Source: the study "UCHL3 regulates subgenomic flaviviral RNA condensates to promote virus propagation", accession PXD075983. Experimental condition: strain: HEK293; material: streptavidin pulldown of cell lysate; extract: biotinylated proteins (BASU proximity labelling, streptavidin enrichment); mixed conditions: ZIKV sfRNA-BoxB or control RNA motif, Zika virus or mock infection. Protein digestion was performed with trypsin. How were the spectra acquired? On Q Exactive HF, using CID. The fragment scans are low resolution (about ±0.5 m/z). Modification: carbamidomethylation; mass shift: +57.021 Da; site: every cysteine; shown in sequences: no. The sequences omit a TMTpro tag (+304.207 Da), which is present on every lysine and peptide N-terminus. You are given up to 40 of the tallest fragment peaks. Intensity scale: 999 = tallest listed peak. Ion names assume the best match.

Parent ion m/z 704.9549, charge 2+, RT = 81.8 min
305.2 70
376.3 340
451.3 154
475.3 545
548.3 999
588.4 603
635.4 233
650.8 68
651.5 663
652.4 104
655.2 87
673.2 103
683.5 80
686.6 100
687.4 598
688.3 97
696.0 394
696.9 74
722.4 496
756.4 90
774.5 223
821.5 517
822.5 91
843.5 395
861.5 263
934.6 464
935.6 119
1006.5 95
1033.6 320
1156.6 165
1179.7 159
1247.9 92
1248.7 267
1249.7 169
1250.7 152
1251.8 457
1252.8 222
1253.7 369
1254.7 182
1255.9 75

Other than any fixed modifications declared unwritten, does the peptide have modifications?
Modifications to report: none.

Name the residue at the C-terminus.
Lysine [K].

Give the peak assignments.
[(451.3, "y1 +K"), (548.3, "y2 +P"), (635.4, "y3 +S"), (722.4, "y4 +S"), (821.5, "y5 +V"), (934.6, "y6 +I"), (1033.6, "y7 +V"), (376.3, "b1 +A"), (475.3, "b2 +V"), (588.4, "b3 +I"), (687.4, "b4 +V"), (774.5, "b5 +S"), (861.5, "b6 +S"), (756.4, "b5-18"), (843.5, "b6-18"), (696.0, "prec-18^2"), (688.3, "b4 isotope"), (822.5, "y5 isotope"), (935.6, "y6 isotope")]

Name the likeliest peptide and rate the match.
AVIVSSPK
Probability correct: 99%

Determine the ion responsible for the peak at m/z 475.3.
The ion b2 accounts for m/z 475.3: the first 2 residues (AV), charge 1+.

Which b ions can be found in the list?
b1, b2, b3, b4, b5 and b6.